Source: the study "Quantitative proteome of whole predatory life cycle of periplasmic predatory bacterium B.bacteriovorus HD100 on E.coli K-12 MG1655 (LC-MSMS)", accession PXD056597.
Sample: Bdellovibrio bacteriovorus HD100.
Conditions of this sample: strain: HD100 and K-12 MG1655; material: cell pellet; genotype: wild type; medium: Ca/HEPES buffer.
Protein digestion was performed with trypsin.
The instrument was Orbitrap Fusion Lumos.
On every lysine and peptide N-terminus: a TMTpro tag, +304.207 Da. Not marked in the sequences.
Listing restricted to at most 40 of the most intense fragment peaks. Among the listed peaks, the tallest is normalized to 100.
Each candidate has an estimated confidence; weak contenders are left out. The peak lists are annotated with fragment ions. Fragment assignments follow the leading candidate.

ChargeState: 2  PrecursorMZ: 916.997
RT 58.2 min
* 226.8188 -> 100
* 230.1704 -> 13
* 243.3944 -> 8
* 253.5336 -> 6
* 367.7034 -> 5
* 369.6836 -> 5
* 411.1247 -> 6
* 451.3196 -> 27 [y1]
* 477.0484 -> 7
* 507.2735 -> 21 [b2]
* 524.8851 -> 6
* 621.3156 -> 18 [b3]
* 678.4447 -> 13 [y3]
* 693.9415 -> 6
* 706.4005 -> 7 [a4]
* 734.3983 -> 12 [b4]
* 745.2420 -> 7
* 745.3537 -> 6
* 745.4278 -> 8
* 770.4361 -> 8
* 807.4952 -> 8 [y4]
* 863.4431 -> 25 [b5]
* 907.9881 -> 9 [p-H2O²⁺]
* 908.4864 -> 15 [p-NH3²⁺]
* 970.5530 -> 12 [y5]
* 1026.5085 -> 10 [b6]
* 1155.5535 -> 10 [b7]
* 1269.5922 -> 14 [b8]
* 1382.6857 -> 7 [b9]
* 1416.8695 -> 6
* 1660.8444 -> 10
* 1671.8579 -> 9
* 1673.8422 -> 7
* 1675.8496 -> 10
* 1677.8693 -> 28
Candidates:
- SDNIEYENLK	near certain
Mods: only the fixed ones
Formula: C68[13C]14H131N15[15N]4O27
Explained intensity: 44%
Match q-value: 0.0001
Protein: Flagellar motor switch protein FliG (B9G79_02455, A0A1Z3N547)
Location: 6-15
Species: Bdellovibrio bacteriovorus